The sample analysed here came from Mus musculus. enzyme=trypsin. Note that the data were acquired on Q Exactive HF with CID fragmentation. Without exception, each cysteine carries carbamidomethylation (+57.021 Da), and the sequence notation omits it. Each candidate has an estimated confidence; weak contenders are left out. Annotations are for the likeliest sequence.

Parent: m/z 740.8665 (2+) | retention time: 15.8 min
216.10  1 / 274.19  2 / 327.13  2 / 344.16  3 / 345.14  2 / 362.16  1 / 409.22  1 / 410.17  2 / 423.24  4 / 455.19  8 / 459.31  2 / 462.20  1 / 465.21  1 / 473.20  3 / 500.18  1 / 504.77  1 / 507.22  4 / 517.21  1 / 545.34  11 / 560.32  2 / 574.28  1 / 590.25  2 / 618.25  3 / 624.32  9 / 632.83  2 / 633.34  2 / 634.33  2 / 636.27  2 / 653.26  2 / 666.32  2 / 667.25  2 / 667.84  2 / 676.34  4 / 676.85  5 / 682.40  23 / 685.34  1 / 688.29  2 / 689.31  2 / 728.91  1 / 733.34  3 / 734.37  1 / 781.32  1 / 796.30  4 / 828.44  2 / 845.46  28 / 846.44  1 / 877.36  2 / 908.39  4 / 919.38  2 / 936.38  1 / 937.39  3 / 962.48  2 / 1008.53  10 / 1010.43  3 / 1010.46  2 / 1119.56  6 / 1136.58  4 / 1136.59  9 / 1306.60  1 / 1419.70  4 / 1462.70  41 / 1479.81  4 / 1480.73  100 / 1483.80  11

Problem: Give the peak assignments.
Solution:
  327.13 b(3)-H2O
  344.16 internal SQQ
  345.14 b(3)
  423.24 y(7)²⁺
  455.19 b(4)-H2O
  473.20 b(4)
  504.77 y(8)²⁺
  507.22 internal SQQY
  545.34 y(5)
  618.25 b(5)-H2O
  624.32 y(10)-NH3²⁺
  632.83 y(10)²⁺
  636.27 b(5)
  667.84 y(11)-NH3²⁺
  676.34 y(11)²⁺
  676.85 y(11)²⁺ M+1
  682.40 y(6)
  781.32 b(6)-H2O
  828.44 y(7)-NH3
  845.46 y(7)
  908.39 a(7)
  936.38 b(7)
  1008.53 y(8)
  1119.56 y(9)-NH3
  1136.59 y(9)
  1306.60 b(11)
  1480.73 precursor

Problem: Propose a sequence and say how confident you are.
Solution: ESQQYYHSLAVR
Probability correct: 99%
Lower-ranked matches: none in contention

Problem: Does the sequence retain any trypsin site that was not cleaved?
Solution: There are none.

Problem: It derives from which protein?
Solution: Inactive tyrosine-protein kinase PEAK1 (Peak1, Q69Z38), residues 1356 to 1367.